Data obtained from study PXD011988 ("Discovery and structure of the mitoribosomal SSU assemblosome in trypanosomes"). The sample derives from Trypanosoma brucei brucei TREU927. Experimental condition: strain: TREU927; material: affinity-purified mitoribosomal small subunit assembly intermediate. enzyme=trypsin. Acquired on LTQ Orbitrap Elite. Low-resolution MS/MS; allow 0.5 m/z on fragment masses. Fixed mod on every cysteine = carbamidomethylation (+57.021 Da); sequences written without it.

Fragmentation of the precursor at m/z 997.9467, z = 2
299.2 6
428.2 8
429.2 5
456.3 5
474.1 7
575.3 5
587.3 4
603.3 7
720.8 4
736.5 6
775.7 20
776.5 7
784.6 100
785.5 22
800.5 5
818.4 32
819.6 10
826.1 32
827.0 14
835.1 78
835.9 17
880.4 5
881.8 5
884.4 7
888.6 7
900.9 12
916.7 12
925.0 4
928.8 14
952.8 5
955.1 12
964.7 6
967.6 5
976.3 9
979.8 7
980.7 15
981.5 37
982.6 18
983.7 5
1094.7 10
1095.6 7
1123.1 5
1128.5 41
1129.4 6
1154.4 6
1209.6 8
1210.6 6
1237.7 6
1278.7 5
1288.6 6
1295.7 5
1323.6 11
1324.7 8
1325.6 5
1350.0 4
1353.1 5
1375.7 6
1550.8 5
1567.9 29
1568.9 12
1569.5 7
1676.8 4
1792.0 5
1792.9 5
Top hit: YYTPFNDIYSQFHDGK
Conf.: 0.99
Next best: -
Modifications: none
Calculated mass: 1993.8846 Da
Bond coverage: 12 of 15
Protein: Oxidoreductase, putative (Tb09.160.5260, Q38EM5)
Protein's organism: Trypanosoma brucei
Order not fixed by the main ion series: P4-F5, S10-Q11, D14-G15
Fragment assignments: a2 at 299.2, b3 at 428.2, y4 at 456.3, y5 at 603.3, y13(2+) at 784.6, y7-H2O at 800.5, y7 at 818.4, y7 iso1 at 819.6, y14-H2O(2+) at 826.1, y14(2+) at 835.1, b7-NH3 at 884.4, y15(2+) at 916.7, b15(2+) at 925.0, y8 at 981.5, y8 iso1 at 982.6, y9 at 1094.7, y9 iso1 at 1095.6, y10 at 1209.6, y10 iso1 at 1210.6, y11 at 1323.6, y11 iso1 at 1324.7, b11-NH3 at 1375.7, y13-NH3 at 1550.8, y13 at 1567.9, y13 iso1 at 1568.9, b13 at 1676.8